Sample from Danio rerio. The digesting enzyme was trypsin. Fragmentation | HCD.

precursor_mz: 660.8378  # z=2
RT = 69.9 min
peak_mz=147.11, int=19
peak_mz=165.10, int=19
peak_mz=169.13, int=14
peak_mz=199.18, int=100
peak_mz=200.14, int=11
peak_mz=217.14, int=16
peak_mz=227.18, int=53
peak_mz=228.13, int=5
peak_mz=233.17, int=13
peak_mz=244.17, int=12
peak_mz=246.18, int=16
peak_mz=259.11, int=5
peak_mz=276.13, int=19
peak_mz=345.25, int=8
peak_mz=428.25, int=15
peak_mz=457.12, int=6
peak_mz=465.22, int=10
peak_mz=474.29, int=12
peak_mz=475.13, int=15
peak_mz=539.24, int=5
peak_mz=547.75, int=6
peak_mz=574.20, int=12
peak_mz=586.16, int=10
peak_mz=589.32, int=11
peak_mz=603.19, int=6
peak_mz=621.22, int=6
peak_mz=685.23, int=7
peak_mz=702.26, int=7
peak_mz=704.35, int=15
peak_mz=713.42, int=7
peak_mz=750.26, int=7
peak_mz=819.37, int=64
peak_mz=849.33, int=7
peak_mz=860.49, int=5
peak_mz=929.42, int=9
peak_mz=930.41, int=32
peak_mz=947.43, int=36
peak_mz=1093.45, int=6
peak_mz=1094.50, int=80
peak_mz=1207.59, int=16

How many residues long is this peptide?
Length: 11 residues.

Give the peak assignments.
147.11 y1; 199.18 a2; 227.18 b2; 246.18 y2; 276.13 internal FQ; 345.25 y3; 465.22 y8-H2O++; 474.29 y4; 475.13 internal DDDE; 539.24 y9-NH3++; 547.75 y9++; 589.32 y5; 704.35 y6; 819.37 y7; 929.42 y8-H2O; 930.41 y8-NH3; 947.43 y8; 1094.50 y9; 1207.59 y10

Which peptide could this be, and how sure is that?
ILFQDDDEVVK (prob. 99%)

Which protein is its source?
Uncharacterized protein LOC553299 (im:7160392, F1QY25), residues 120 to 130.